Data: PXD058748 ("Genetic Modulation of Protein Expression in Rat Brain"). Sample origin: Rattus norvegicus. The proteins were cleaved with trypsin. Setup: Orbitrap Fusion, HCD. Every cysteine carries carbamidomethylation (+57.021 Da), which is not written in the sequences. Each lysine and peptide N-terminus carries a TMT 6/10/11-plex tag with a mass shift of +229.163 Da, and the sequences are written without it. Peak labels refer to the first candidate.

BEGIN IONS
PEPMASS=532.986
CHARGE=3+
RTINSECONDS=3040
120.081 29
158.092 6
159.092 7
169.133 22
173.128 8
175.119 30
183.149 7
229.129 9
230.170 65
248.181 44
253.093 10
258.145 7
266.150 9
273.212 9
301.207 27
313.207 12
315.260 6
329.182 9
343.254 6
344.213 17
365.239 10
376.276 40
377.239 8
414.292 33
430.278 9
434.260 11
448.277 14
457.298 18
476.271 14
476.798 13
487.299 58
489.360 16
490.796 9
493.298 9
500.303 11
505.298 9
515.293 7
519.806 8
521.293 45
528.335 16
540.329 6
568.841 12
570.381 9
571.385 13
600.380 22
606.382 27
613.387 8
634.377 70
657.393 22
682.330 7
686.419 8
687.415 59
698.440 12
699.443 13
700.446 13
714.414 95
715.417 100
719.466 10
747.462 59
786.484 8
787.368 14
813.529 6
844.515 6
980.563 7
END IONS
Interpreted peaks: 175.119 is y1, 430.278 is y4, 487.299 is y5, 687.415 is y7, 344.213 is y7²⁺, 786.484 is y8, 301.207 is b1, 414.292 is b2, 657.393 is b4, 714.414 is b5, 158.092 is y1-NH3, 229.129 is y2-NH3, 273.212 is a1, 686.419 is a5, 258.145 is internal-SLG, 329.182 is internal-SLGA, 159.092 is imm. W, 230.170 is cleaved tag
Proposed peptide: ALWGGPVSLGAIAR (0.99)
PTMs: only the fixed ones; Matched intensity: 37%; Backbone bonds with an ion: 9 of 13; Neutral mass: 1595.936 Da